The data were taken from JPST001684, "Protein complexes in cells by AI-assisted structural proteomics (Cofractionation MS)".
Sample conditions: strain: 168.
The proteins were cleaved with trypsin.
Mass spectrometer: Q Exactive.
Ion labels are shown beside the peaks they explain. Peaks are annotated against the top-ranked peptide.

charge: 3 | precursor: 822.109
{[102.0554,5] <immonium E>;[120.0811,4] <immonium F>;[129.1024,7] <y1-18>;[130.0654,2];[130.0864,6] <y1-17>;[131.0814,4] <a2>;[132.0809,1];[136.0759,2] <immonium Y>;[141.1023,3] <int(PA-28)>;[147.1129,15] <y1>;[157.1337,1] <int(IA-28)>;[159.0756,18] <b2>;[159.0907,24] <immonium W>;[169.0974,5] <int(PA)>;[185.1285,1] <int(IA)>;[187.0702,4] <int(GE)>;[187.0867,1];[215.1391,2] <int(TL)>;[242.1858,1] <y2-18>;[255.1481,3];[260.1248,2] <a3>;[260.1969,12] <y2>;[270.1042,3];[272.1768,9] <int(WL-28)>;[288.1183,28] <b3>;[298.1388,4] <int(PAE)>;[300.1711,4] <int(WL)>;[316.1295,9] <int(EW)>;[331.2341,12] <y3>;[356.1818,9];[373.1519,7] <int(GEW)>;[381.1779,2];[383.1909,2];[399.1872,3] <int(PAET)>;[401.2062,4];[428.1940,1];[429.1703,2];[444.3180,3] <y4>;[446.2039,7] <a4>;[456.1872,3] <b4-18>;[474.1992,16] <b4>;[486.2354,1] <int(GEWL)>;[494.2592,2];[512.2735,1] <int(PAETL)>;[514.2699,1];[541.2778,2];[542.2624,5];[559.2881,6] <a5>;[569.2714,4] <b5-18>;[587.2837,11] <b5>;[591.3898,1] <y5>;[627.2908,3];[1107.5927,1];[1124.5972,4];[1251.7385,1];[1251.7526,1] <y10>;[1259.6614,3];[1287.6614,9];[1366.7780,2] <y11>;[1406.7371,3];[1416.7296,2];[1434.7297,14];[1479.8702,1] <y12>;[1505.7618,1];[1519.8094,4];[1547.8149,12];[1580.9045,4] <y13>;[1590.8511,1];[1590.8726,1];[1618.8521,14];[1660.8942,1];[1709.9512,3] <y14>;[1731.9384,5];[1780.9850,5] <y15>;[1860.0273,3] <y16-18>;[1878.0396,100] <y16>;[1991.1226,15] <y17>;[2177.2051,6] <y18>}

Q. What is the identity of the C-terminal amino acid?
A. Lysine, K.

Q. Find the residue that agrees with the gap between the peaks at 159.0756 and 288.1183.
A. It works out to 129.0427, which fits glutamate (E) (residue mass 129.0426).

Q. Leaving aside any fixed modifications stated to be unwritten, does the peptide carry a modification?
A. Modifications to report: none.

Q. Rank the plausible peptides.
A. TGEWLPAETLDVIREYFIAIK
Conf.: almost certain
Could also be: none found

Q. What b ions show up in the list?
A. b2, b3, b4 and b5.

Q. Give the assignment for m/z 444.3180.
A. The signal at m/z 444.3180 is annotated y4: the last 4 residues (IAIK), charge 1+.